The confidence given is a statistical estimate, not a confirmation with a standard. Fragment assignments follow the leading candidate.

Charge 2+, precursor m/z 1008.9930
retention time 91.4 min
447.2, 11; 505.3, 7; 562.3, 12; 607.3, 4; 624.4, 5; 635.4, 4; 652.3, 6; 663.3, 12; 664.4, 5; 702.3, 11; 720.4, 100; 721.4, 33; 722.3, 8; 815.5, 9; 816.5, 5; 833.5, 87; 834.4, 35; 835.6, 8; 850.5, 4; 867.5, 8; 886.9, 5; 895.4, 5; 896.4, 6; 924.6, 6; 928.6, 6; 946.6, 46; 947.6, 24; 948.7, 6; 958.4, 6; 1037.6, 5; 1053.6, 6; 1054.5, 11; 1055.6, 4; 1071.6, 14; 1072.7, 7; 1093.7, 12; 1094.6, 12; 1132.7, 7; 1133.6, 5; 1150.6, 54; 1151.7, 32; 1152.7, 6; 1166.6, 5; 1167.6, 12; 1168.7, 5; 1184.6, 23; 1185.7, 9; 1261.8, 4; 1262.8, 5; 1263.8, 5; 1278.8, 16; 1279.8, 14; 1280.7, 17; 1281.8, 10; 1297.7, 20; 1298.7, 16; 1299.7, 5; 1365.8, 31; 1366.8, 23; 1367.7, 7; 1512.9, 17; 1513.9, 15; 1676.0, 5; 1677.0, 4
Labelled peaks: y7 = 720.4, y8 = 833.5, y11 = 1150.6, y9 = 946.6, y8 iso1 = 834.4, y7 iso1 = 721.4, y11 iso1 = 1151.7, y13 = 1365.8, y9 iso1 = 947.6, y13 iso1 = 1366.8, b10 = 1184.6, b11 = 1297.7, y14 = 1512.9, b11-17 = 1280.7, b11 iso1 = 1298.7, y12 = 1278.8, y14 iso1 = 1513.9, b9 = 1071.6, y12 iso1 = 1279.8, y5 = 562.3, y10 = 1093.7, y6 = 663.3, b10-17 = 1167.6, y4 = 447.2, b9-17 = 1054.5, y7-18 = 702.3, b11-17 iso1 = 1281.8, b10 iso1 = 1185.7, y8-18 = 815.5, b7 = 867.5, y11-18 = 1132.7, b9 iso1 = 1072.7, b4 = 505.3, a8 = 896.4, y9-18 = 928.6, b8 = 924.6, b5 = 652.3, b9-18 = 1053.6, y15 = 1676.0, y6 iso1 = 664.4, b10-17 iso1 = 1168.7, y16(2+) = 895.4, b10-18 = 1166.6, a5 = 624.4, y15 iso1 = 1677.0, y12-17 = 1261.8, b7-17 = 850.5, b5-17 = 635.4, b9-17 iso1 = 1055.6
Candidates:
1. NINYFSQGFILGTDSQGR: high, 99%
Elemental formula: C89H133N25O29; From protein: ABC transporter permease (dppC, A0A223M9X6); Residues: 97-114; Species: Mesomycoplasma hyopneumoniae; Order not fixed by the main ion series: N1-I2, S15-R18

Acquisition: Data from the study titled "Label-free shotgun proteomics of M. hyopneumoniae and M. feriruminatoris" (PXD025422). The study covers Mesomycoplasma hyopneumoniae 232 and Mycoplasma feriruminatoris. Whole-proteome label-free shotgun comparison of a slow-growing mycoplasma (M. hyopneumoniae) and a fast-growing one (M. feriruminatoris) to study proteome features linked to growth rate. Cells of each species were grown in their own medium, lysed with urea or SDS buffer, with two biological replicates per condition and species. The sample: strain: 232; material: cells; medium: Hayflick medium without glucose with 0.5% sodium pyruvate; time: 48 h growth. Proteins were digested with trypsin. Data were collected with CID fragmentation on LTQ Orbitrap Velos. Expect fragment mass errors of up to 0.5 m/z.